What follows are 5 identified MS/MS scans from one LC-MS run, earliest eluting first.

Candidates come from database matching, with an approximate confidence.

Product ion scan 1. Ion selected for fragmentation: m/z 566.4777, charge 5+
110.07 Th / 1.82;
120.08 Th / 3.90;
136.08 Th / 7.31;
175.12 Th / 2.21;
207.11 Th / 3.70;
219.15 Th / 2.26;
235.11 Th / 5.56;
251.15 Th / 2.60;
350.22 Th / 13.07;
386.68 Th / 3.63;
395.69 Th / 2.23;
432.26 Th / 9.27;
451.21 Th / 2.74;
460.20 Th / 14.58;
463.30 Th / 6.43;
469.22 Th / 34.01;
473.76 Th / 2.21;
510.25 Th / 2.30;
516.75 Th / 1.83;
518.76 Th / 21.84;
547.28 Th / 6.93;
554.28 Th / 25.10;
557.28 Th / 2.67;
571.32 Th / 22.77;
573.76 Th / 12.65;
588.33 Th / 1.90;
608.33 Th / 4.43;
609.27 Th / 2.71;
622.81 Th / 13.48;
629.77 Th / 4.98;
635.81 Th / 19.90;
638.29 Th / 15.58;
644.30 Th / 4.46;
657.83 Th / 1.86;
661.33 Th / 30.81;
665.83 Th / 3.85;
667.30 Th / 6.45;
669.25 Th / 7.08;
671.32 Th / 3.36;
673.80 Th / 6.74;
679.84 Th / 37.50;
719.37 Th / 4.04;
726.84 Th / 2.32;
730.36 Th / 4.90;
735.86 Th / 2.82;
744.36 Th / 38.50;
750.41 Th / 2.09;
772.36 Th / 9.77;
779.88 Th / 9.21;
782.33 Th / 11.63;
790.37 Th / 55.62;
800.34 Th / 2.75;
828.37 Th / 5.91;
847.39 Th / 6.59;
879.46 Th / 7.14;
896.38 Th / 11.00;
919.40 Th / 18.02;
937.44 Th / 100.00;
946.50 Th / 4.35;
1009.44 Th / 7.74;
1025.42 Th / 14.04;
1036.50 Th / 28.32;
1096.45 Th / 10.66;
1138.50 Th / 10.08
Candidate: LVHLSEAEHDLNEAYAVFENDKER [almost certain, 99%]
Chemical formula: C123H186N34O43; Error: +3.8 ppm
Fragment assignments:
110.07 Th / 1.82 = H immonium;
120.08 Th / 3.90 = F immonium;
136.08 Th / 7.31 = Y immonium;
175.12 Th / 2.21 = y1+;
207.11 Th / 3.70 = AY-CO internal;
219.15 Th / 2.26 = unknown;
235.11 Th / 5.56 = AY internal;
251.15 Th / 2.60 = HL internal;
350.22 Th / 13.07 = b3+;
386.68 Th / 3.63 = y6-H2O++;
395.69 Th / 2.23 = y6++;
432.26 Th / 9.27 = y3+;
451.21 Th / 2.74 = unknown;
460.20 Th / 14.58 = unknown;
463.30 Th / 6.43 = b4+;
469.22 Th / 34.01 = y7++;
473.76 Th / 2.21 = unknown;
510.25 Th / 2.30 = unknown;
516.75 Th / 1.83 = unknown;
518.76 Th / 21.84 = y8++;
547.28 Th / 6.93 = unknown;
554.28 Th / 25.10 = y9++;
557.28 Th / 2.67 = unknown;
571.32 Th / 22.77 = unknown;
573.76 Th / 12.65 = unknown;
588.33 Th / 1.90 = unknown;
608.33 Th / 4.43 = unknown;
609.27 Th / 2.71 = unknown;
622.81 Th / 13.48 = b11++;
629.77 Th / 4.98 = unknown;
635.81 Th / 19.90 = y10++;
638.29 Th / 15.58 = unknown;
644.30 Th / 4.46 = y5-NH3+;
657.83 Th / 1.86 = unknown;
661.33 Th / 30.81 = y5+;
665.83 Th / 3.85 = unknown;
667.30 Th / 6.45 = unknown;
669.25 Th / 7.08 = unknown;
671.32 Th / 3.36 = y11++;
673.80 Th / 6.74 = unknown;
679.84 Th / 37.50 = b12++;
719.37 Th / 4.04 = unknown;
726.84 Th / 2.32 = y12-H2O++;
730.36 Th / 4.90 = unknown;
735.86 Th / 2.82 = y12++;
744.36 Th / 38.50 = b13++;
750.41 Th / 2.09 = b7+;
772.36 Th / 9.77 = y6-H2O+;
779.88 Th / 9.21 = b14++;
782.33 Th / 11.63 = unknown;
790.37 Th / 55.62 = y6+;
800.34 Th / 2.75 = unknown;
828.37 Th / 5.91 = unknown;
847.39 Th / 6.59 = unknown;
879.46 Th / 7.14 = b8+;
896.38 Th / 11.00 = unknown;
919.40 Th / 18.02 = unknown;
937.44 Th / 100.00 = y7+;
946.50 Th / 4.35 = unknown;
1009.44 Th / 7.74 = unknown;
1025.42 Th / 14.04 = unknown;
1036.50 Th / 28.32 = y8+;
1096.45 Th / 10.66 = unknown;
1138.50 Th / 10.08 = unknown

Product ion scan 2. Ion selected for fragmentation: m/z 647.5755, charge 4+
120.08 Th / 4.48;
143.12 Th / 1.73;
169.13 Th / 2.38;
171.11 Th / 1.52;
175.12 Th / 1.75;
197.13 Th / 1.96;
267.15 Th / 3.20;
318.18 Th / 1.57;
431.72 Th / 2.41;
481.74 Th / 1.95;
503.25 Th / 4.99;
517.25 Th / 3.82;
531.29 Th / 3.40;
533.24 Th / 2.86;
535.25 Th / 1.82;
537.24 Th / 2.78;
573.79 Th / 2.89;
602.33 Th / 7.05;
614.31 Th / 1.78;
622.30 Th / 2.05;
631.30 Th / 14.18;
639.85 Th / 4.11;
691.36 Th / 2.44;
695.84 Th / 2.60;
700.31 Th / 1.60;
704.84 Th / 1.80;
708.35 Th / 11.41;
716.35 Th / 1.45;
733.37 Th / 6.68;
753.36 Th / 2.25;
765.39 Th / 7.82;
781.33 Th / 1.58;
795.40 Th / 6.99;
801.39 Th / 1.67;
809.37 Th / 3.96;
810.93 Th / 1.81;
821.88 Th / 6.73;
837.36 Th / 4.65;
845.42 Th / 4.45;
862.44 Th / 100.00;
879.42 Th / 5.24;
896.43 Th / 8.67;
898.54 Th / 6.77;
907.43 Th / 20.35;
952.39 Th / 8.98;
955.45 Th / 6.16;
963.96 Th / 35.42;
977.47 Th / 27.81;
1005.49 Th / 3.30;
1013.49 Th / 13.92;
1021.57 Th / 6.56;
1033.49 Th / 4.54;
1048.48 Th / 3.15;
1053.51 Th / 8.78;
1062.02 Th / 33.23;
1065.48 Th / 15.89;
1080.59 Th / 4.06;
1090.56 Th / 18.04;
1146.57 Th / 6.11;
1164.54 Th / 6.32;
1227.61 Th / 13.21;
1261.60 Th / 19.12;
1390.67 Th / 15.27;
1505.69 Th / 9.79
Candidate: VAFFPVLGNHDYHLDPYAQIDR [almost certain, 99%]
Chemical formula: C121H171N31O33; Error: +2.8 ppm
Fragment assignments:
120.08 Th / 4.48 = F immonium;
143.12 Th / 1.73 = a2+;
169.13 Th / 2.38 = PV-CO internal;
171.11 Th / 1.52 = b2+;
175.12 Th / 1.75 = y1+;
197.13 Th / 1.96 = PV internal;
267.15 Th / 3.20 = unknown;
318.18 Th / 1.57 = b3+;
431.72 Th / 2.41 = y7++;
481.74 Th / 1.95 = unknown;
503.25 Th / 4.99 = unknown;
517.25 Th / 3.82 = unknown;
531.29 Th / 3.40 = y4+;
533.24 Th / 2.86 = unknown;
535.25 Th / 1.82 = unknown;
537.24 Th / 2.78 = unknown;
573.79 Th / 2.89 = unknown;
602.33 Th / 7.05 = y5+;
614.31 Th / 1.78 = y10++;
622.30 Th / 2.05 = unknown;
631.30 Th / 14.18 = unknown;
639.85 Th / 4.11 = unknown;
691.36 Th / 2.44 = unknown;
695.84 Th / 2.60 = y11++;
700.31 Th / 1.60 = unknown;
704.84 Th / 1.80 = unknown;
708.35 Th / 11.41 = y18+++;
716.35 Th / 1.45 = unknown;
733.37 Th / 6.68 = unknown;
753.36 Th / 2.25 = y12++;
765.39 Th / 7.82 = y6+;
781.33 Th / 1.58 = unknown;
795.40 Th / 6.99 = unknown;
801.39 Th / 1.67 = unknown;
809.37 Th / 3.96 = unknown;
810.93 Th / 1.81 = unknown;
821.88 Th / 6.73 = y13++;
837.36 Th / 4.65 = unknown;
845.42 Th / 4.45 = y7-NH3+;
862.44 Th / 100.00 = y7+;
879.42 Th / 5.24 = unknown;
896.43 Th / 8.67 = unknown;
898.54 Th / 6.77 = unknown;
907.43 Th / 20.35 = unknown;
952.39 Th / 8.98 = unknown;
955.45 Th / 6.16 = y16-NH3++;
963.96 Th / 35.42 = y16++;
977.47 Th / 27.81 = y8+;
1005.49 Th / 3.30 = unknown;
1013.49 Th / 13.92 = y17++;
1021.57 Th / 6.56 = unknown;
1033.49 Th / 4.54 = unknown;
1048.48 Th / 3.15 = unknown;
1053.51 Th / 8.78 = y18-NH3++;
1062.02 Th / 33.23 = y18++;
1065.48 Th / 15.89 = unknown;
1080.59 Th / 4.06 = unknown;
1090.56 Th / 18.04 = y9+;
1146.57 Th / 6.11 = unknown;
1164.54 Th / 6.32 = unknown;
1227.61 Th / 13.21 = y10+;
1261.60 Th / 19.12 = unknown;
1390.67 Th / 15.27 = y11+;
1505.69 Th / 9.79 = unknown

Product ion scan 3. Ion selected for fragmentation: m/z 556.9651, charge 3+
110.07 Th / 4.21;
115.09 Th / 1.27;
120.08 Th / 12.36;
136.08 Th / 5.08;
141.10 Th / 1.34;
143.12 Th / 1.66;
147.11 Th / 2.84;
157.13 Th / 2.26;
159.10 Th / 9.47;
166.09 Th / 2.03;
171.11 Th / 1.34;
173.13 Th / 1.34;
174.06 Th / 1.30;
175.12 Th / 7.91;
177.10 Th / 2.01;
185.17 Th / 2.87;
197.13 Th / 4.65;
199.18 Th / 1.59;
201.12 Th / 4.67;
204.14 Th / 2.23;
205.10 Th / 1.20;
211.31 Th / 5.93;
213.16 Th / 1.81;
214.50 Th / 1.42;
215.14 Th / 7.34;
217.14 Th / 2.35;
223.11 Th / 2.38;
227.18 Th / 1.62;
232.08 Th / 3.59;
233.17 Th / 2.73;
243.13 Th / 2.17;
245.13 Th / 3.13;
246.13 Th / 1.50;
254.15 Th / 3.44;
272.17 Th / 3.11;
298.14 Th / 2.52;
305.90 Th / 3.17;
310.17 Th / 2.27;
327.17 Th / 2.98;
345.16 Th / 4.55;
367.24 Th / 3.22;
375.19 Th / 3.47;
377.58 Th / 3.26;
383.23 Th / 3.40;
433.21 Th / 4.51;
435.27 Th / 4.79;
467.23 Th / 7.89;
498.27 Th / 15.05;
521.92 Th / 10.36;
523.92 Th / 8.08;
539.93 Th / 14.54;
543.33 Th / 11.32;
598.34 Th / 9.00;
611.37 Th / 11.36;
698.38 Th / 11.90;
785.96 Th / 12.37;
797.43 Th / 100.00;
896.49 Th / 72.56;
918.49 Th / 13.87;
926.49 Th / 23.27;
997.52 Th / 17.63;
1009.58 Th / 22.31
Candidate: EISVAC[+57.0215]LVGELSVHR [almost certain, 99%]
Chemical formula: C71H121N21O23S; Error: +4.2 ppm
Fragment assignments:
110.07 Th / 4.21 = H immonium;
115.09 Th / 1.27 = unknown;
120.08 Th / 12.36 = unknown;
136.08 Th / 5.08 = unknown;
141.10 Th / 1.34 = unknown;
143.12 Th / 1.66 = VA-CO internal;
147.11 Th / 2.84 = unknown;
157.13 Th / 2.26 = unknown;
159.10 Th / 9.47 = unknown;
166.09 Th / 2.03 = unknown;
171.11 Th / 1.34 = VA internal;
173.13 Th / 1.34 = IS-CO internal;
174.06 Th / 1.30 = unknown;
175.12 Th / 7.91 = y1+;
177.10 Th / 2.01 = unknown;
185.17 Th / 2.87 = LV-CO internal;
197.13 Th / 4.65 = unknown;
199.18 Th / 1.59 = unknown;
201.12 Th / 4.67 = IS internal;
204.14 Th / 2.23 = unknown;
205.10 Th / 1.20 = unknown;
211.31 Th / 5.93 = unknown;
213.16 Th / 1.81 = LV internal;
214.50 Th / 1.42 = unknown;
215.14 Th / 7.34 = a2+;
217.14 Th / 2.35 = unknown;
223.11 Th / 2.38 = unknown;
227.18 Th / 1.62 = unknown;
232.08 Th / 3.59 = AC[+57.0215] internal;
233.17 Th / 2.73 = unknown;
243.13 Th / 2.17 = b2+;
245.13 Th / 3.13 = unknown;
246.13 Th / 1.50 = unknown;
254.15 Th / 3.44 = unknown;
272.17 Th / 3.11 = unknown;
298.14 Th / 2.52 = unknown;
305.90 Th / 3.17 = unknown;
310.17 Th / 2.27 = unknown;
327.17 Th / 2.98 = unknown;
345.16 Th / 4.55 = AC[+57.0215]L internal;
367.24 Th / 3.22 = unknown;
375.19 Th / 3.47 = unknown;
377.58 Th / 3.26 = unknown;
383.23 Th / 3.40 = unknown;
433.21 Th / 4.51 = unknown;
435.27 Th / 4.79 = unknown;
467.23 Th / 7.89 = unknown;
498.27 Th / 15.05 = y4+;
521.92 Th / 10.36 = unknown;
523.92 Th / 8.08 = unknown;
539.93 Th / 14.54 = unknown;
543.33 Th / 11.32 = unknown;
598.34 Th / 9.00 = unknown;
611.37 Th / 11.36 = y5+;
698.38 Th / 11.90 = unknown;
785.96 Th / 12.37 = unknown;
797.43 Th / 100.00 = y7+;
896.49 Th / 72.56 = y8+;
918.49 Th / 13.87 = unknown;
926.49 Th / 23.27 = unknown;
997.52 Th / 17.63 = unknown;
1009.58 Th / 22.31 = y9+

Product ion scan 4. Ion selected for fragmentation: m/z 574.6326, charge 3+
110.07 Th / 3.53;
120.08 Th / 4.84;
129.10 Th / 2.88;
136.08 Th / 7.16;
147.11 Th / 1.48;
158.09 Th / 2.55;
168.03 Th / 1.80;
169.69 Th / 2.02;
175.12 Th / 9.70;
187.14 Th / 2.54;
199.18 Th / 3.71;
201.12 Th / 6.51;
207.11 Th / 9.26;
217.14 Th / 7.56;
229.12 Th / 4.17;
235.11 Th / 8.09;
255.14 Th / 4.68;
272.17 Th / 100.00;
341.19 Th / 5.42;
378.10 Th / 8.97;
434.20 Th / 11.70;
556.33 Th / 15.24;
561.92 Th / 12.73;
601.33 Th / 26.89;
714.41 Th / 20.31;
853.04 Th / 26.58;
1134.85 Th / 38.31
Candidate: AYIDSMLDVLLTDPR [highly likely, 90%]
Chemical formula: C76H124N18O25S; Error: +3.1 ppm
Fragment assignments:
110.07 Th / 3.53 = unknown;
120.08 Th / 4.84 = unknown;
129.10 Th / 2.88 = unknown;
136.08 Th / 7.16 = Y immonium;
147.11 Th / 1.48 = unknown;
158.09 Th / 2.55 = y1-NH3+;
168.03 Th / 1.80 = unknown;
169.69 Th / 2.02 = unknown;
175.12 Th / 9.70 = y1+;
187.14 Th / 2.54 = unknown;
199.18 Th / 3.71 = unknown;
201.12 Th / 6.51 = ID-CO internal;
207.11 Th / 9.26 = a2+;
217.14 Th / 7.56 = unknown;
229.12 Th / 4.17 = ID internal;
235.11 Th / 8.09 = unknown;
255.14 Th / 4.68 = y2-NH3+;
272.17 Th / 100.00 = y2+;
341.19 Th / 5.42 = unknown;
378.10 Th / 8.97 = unknown;
434.20 Th / 11.70 = unknown;
556.33 Th / 15.24 = unknown;
561.92 Th / 12.73 = unknown;
601.33 Th / 26.89 = y5+;
714.41 Th / 20.31 = unknown;
853.04 Th / 26.58 = unknown;
1134.85 Th / 38.31 = unknown

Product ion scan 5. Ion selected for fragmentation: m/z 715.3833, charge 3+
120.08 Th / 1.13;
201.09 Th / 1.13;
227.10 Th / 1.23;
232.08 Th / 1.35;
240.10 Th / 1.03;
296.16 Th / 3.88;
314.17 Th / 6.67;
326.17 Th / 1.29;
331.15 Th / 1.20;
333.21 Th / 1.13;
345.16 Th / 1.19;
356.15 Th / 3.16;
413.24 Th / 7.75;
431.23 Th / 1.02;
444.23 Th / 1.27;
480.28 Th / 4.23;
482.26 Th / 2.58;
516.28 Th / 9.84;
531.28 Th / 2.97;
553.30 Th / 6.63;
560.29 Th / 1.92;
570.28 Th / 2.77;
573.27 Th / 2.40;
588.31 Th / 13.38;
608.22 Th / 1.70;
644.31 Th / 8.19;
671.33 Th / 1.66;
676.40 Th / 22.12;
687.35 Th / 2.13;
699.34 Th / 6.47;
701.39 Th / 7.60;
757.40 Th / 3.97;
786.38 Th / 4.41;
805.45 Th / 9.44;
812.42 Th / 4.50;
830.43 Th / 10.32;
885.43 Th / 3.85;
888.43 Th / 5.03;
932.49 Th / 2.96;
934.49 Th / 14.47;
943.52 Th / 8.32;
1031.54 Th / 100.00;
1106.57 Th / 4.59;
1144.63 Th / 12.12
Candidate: [+42.0106]-ASLVC[+57.0215]AISGVIPEEPVFSVK [almost certain, 99%]
Chemical formula: C97H158N22O30S; Error: +2.1 ppm
Fragment assignments:
120.08 Th / 1.13 = F immonium;
201.09 Th / 1.13 = b2+;
227.10 Th / 1.23 = PE internal;
232.08 Th / 1.35 = C[+57.0215]A internal;
240.10 Th / 1.03 = unknown;
296.16 Th / 3.88 = b3-H2O+;
314.17 Th / 6.67 = b3+;
326.17 Th / 1.29 = EPV internal;
331.15 Th / 1.20 = VC[+57.0215]A internal;
333.21 Th / 1.13 = y3+;
345.16 Th / 1.19 = C[+57.0215]AI internal;
356.15 Th / 3.16 = PEE internal;
413.24 Th / 7.75 = b4+;
431.23 Th / 1.02 = unknown;
444.23 Th / 1.27 = unknown;
480.28 Th / 4.23 = y4+;
482.26 Th / 2.58 = unknown;
516.28 Th / 9.84 = y9++;
531.28 Th / 2.97 = unknown;
553.30 Th / 6.63 = unknown;
560.29 Th / 1.92 = unknown;
570.28 Th / 2.77 = unknown;
573.27 Th / 2.40 = b5+;
588.31 Th / 13.38 = unknown;
608.22 Th / 1.70 = unknown;
644.31 Th / 8.19 = b6+;
671.33 Th / 1.66 = unknown;
676.40 Th / 22.12 = y6+;
687.35 Th / 2.13 = unknown;
699.34 Th / 6.47 = PEEPVF internal;
701.39 Th / 7.60 = unknown;
757.40 Th / 3.97 = b7+;
786.38 Th / 4.41 = unknown;
805.45 Th / 9.44 = y7+;
812.42 Th / 4.50 = unknown;
830.43 Th / 10.32 = unknown;
885.43 Th / 3.85 = unknown;
888.43 Th / 5.03 = unknown;
932.49 Th / 2.96 = unknown;
934.49 Th / 14.47 = y8+;
943.52 Th / 8.32 = unknown;
1031.54 Th / 100.00 = y9+;
1106.57 Th / 4.59 = unknown;
1144.63 Th / 12.12 = y10+

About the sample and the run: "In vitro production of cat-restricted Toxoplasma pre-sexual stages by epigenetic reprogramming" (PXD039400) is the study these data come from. The study covers Homo sapiens and Toxoplasma gondii RH. enzyme=trypsin. Tandem mass spectra were obtained on Q Exactive HF.